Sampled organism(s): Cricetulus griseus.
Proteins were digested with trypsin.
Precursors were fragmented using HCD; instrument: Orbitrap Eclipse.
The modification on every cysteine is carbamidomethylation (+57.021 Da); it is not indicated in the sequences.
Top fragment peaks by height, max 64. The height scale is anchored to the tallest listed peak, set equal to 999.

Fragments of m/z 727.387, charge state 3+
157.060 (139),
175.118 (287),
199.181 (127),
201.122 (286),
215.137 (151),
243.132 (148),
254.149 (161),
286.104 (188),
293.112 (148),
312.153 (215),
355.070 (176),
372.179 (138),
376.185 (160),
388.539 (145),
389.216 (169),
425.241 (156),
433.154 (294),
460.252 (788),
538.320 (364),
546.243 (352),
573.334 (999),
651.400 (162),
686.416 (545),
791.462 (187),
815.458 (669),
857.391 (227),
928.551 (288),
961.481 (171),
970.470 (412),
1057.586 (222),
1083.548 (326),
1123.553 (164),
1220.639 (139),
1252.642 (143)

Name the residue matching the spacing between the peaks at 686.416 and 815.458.
Between the peaks lies a gap of 129.042, matching glutamate (E), for which the residue mass is 129.043.

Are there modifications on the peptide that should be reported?
No, there is none to report.

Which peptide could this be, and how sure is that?
LDFLETQLYELEILAVDR
ID confidence: 99%

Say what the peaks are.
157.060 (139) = none,
175.118 (287) = y(1),
199.181 (127) = none,
201.122 (286) = a(2),
215.137 (151) = internal-LE-CO,
243.132 (148) = internal-LE,
254.149 (161) = none,
286.104 (188) = none,
293.112 (148) = internal-YE,
312.153 (215) = none,
355.070 (176) = none,
372.179 (138) = none,
376.185 (160) = b(3),
388.539 (145) = none,
389.216 (169) = y(3),
425.241 (156) = none,
433.154 (294) = none,
460.252 (788) = y(4),
538.320 (364) = none,
546.243 (352) = none,
573.334 (999) = y(5),
651.400 (162) = none,
686.416 (545) = y(6),
791.462 (187) = none,
815.458 (669) = y(7),
857.391 (227) = none,
928.551 (288) = y(8),
961.481 (171) = none,
970.470 (412) = none,
1057.586 (222) = y(9),
1083.548 (326) = none,
1123.553 (164) = b(9),
1220.639 (139) = y(10),
1252.642 (143) = none

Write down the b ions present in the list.
b3 and b9.

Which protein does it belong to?
Protocadherin Fat 1 isoform X1 (Fat1, A0A9J7F397), residues 211 to 228 (shared; other genes: 1).

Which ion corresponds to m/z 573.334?
The peak at m/z 573.334 is the ion y(5), which here means the last 5 residues (LAVDR), charge 1+.

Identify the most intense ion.
At m/z 573.334: y(5), corresponding to the last 5 residues (LAVDR), charge 1+.